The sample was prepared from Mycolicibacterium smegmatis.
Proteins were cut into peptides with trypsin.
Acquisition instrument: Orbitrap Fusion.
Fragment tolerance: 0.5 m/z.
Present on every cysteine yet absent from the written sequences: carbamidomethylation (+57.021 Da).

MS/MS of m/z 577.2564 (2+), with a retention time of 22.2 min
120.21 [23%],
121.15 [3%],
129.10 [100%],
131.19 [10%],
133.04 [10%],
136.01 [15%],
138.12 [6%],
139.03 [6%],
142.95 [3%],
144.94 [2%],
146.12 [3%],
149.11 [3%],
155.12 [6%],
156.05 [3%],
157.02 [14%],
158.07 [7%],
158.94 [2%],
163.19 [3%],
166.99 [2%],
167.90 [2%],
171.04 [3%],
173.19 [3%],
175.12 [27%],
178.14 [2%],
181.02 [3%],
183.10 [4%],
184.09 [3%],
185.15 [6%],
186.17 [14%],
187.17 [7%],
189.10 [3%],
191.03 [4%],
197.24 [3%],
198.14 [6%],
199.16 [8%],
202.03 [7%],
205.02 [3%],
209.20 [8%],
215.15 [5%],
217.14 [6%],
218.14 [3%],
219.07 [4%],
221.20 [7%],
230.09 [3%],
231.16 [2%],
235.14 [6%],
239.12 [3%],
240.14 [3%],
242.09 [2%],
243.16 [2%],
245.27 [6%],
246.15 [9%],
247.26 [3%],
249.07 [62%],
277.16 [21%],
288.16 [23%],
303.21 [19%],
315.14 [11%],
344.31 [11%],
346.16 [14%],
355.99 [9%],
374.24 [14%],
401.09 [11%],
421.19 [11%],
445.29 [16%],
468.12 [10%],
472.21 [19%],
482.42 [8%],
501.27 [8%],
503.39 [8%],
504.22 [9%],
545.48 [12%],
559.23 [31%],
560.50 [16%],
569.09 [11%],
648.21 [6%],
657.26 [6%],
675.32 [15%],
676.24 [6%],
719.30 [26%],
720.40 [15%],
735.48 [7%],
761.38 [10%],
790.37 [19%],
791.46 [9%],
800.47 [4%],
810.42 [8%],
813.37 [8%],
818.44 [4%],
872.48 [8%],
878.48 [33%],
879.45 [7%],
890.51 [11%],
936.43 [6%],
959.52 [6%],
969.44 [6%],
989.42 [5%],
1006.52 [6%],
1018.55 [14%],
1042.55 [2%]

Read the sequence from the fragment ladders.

With m/z 577.2564 and charge 2+, the precursor has a neutral mass of 1152.498 Da.

y series, read from the C-terminus, beginning at water plus a proton (19.018):
y1 175.12: +156.10 = R
y2 246.15: +71.03 = A
y3 303.21: +57.06 = G
y4 374.24: +71.03 = A
y5 445.29: +71.05 = A
y6 559.23: +113.94 = N
y7 719.30: +160.07 = C(+57.02)
y8 790.37: +71.07 = A
y10 1006.52: +216.15 = a gap that could be D + T, or E + S
Interval from the last y ion to the full peptide (MH+): 146.99 = F

Partial sequence: F[216.15]ACNAAGAR.

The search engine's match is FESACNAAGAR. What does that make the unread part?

216.15 = ES (calculated 216.075)
Total: 1152.498 Da calculated, 1152.498 Da from the precursor.

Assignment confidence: 99%
Marked peaks:
- a2, 249.07
- y6, 559.23
- y1, 175.12
- y7, 719.30
- b2, 277.16
- y8, 790.37
- y3, 303.21
- y5, 445.29
- y7 iso1, 720.40
- y1-H2O, 157.02
- y4, 374.24
- b3-H2O, 346.16
- y8 iso1, 791.46
- y2, 246.15
- y10, 1006.52
- y10-NH3, 989.42